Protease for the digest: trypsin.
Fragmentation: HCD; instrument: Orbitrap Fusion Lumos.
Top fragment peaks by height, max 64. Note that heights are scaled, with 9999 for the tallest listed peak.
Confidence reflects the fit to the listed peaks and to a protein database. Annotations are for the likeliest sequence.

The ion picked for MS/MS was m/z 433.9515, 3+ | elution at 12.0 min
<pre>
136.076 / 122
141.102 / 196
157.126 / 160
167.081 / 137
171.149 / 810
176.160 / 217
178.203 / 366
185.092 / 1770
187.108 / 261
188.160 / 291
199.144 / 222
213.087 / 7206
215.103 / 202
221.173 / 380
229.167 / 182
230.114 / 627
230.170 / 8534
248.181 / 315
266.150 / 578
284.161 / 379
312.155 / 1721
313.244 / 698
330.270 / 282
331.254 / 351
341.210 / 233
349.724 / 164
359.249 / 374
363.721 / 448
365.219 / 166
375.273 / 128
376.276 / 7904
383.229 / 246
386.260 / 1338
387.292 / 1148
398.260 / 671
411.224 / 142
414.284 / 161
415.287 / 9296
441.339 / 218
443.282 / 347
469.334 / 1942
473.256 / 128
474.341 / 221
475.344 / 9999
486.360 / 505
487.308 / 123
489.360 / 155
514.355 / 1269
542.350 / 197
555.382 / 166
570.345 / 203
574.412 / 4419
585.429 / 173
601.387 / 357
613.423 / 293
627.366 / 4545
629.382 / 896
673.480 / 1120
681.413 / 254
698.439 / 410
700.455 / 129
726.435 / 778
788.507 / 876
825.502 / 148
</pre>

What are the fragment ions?
* 185.092 = internal PD-CO
* 187.108 = internal DV-CO
* 199.144 = b2-H2O++
* 213.087 = internal PD
* 215.103 = internal DV
* 230.170 = intact tag
* 312.155 = internal PDV
* 359.249 = y1-NH3
* 363.721 = b5++
* 376.276 = y1
* 387.292 = a2
* 398.260 = b2-NH3
* 411.224 = internal PDVV
* 415.287 = b2
* 443.282 = y6++
* 475.344 = y2
* 570.345 = internal K[TMT6plex]PD
* 574.412 = y3
* 627.366 = b4
* 673.480 = y4
* 698.439 = a5
* 726.435 = b5
* 788.507 = y5
* 825.502 = b6

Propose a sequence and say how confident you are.
GK[TMT6plex]PDVVVK[TMT6plex]
Probability: 99%
Also possible: -